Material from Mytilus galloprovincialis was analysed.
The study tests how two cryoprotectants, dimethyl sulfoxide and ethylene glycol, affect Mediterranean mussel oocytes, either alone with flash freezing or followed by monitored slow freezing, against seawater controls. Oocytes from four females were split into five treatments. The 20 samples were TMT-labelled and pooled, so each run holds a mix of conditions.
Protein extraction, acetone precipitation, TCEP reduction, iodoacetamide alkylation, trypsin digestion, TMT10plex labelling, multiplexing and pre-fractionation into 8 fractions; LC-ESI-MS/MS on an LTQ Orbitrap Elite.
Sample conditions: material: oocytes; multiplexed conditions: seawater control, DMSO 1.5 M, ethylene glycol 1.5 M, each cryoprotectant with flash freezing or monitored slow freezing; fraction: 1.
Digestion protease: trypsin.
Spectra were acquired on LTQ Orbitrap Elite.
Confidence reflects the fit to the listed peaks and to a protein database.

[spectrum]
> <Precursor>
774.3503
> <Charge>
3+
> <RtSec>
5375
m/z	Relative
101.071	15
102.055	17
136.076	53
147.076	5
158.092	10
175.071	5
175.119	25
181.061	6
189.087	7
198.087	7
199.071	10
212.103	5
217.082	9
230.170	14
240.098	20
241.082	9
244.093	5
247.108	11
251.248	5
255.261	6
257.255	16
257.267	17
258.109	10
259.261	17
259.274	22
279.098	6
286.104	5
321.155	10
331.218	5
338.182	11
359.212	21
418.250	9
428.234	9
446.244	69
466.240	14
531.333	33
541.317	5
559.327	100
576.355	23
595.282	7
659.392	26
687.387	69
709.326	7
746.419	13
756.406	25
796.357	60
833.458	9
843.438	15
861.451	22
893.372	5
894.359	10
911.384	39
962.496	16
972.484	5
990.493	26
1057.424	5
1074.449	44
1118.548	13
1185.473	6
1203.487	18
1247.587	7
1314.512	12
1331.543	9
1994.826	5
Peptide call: (tmt)-ESLQSSEQEYDSNEQYR 99%
Modifications: a TMT 6/10/11-plex tag on the N-terminus
Chemical formula: C93[13C]4H146N25[15N]O40
Calculated monoisotopic mass: 2320.0294 Da
Error: -0.1 ppm
Share of listed intensity explained: 85%
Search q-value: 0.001
Source protein: Vitellogenin (MGAL_10B083961, A0A8B6F3S5)
Position in protein: 2036-2052
Organism: Mytilus galloprovincialis
Measured neutral mass: 2320.029 Da
Assignments: 101.071 = immonium Q, 102.055 = immonium E, 136.076 = immonium Y, 147.076 = internal SS-CO, 158.092 = y(1)-NH3, 175.071 = internal SS, 175.119 = y(1), 189.087 = internal SE-CO, 199.071 = internal SE-H2O, 217.082 = internal SE, 230.170 = tag ion, 240.098 = internal EQ-H2O, 244.093 = internal NE, 258.109 = internal EQ, 279.098 = internal YD, 321.155 = y(2)-NH3, 331.218 = a(1), 338.182 = y(2), 359.212 = b(1), 418.250 = a(2), 428.234 = b(2)-H2O, 446.244 = b(2), 466.240 = y(3), 531.333 = a(3), 541.317 = b(3)-H2O, 559.327 = b(3), 595.282 = y(4), 659.392 = a(4), 687.387 = b(4), 709.326 = y(5), 756.406 = b(5)-H2O, 796.357 = y(6), 833.458 = a(6), 843.438 = b(6)-H2O, 861.451 = b(6), 893.372 = y(7)-H2O, 894.359 = y(7)-NH3, 911.384 = y(7), 962.496 = a(7), 972.484 = b(7)-H2O, 990.493 = b(7), 1057.424 = y(8)-NH3, 1074.449 = y(8), 1118.548 = b(8), 1185.473 = y(9)-H2O, 1203.487 = y(9), 1247.587 = b(9), 1314.512 = y(10)-NH3, 1331.543 = y(10)